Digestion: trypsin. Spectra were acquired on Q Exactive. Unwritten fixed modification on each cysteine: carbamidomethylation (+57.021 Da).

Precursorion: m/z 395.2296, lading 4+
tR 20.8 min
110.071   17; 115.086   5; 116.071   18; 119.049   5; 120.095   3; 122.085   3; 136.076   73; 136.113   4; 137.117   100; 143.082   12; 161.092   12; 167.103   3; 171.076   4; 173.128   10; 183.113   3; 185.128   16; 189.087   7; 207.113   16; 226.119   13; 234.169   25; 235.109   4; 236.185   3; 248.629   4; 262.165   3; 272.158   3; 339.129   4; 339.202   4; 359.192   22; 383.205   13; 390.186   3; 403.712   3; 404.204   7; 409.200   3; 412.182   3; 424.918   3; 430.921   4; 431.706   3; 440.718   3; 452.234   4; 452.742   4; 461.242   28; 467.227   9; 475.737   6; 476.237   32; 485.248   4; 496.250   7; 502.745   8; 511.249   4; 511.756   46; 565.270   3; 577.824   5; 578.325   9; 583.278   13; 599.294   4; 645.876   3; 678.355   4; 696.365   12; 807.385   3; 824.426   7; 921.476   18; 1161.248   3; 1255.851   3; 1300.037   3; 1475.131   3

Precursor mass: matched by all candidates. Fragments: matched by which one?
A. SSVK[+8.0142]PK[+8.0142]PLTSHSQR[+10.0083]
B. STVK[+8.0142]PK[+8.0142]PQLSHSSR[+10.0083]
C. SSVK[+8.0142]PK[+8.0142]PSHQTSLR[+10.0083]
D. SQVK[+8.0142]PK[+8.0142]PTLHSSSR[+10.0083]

The answer is STVK[+8.0142]PK[+8.0142]PQLSHSSR[+10.0083], option B.

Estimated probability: 99%
Peaks accounted for:
m/z 185.13: y1 +R[+10.0083]
m/z 272.16: y2 +S
m/z 359.19: y3 +S
m/z 496.25: y4 +H
m/z 248.63: y4^2
m/z 583.28: y5 +S
m/z 696.37: y6 +L
m/z 824.43: y7 +Q
m/z 921.48: y8 +P
m/z 461.24: y8^2
m/z 577.82: y10^2 +PK[+8.0142]
m/z 645.88: y11^2 +K[+8.0142]
m/z 430.92: y11^3
m/z 189.09: b2 +ST
m/z 565.27: y5-18
m/z 678.36: y6-18
m/z 403.71: y7-18^2
m/z 404.20: y7-17^2
m/z 452.23: y8-18^2
m/z 171.08: b2-18
m/z 161.09: a2
m/z 339.20: int(PQL)
m/z 110.07: H immonium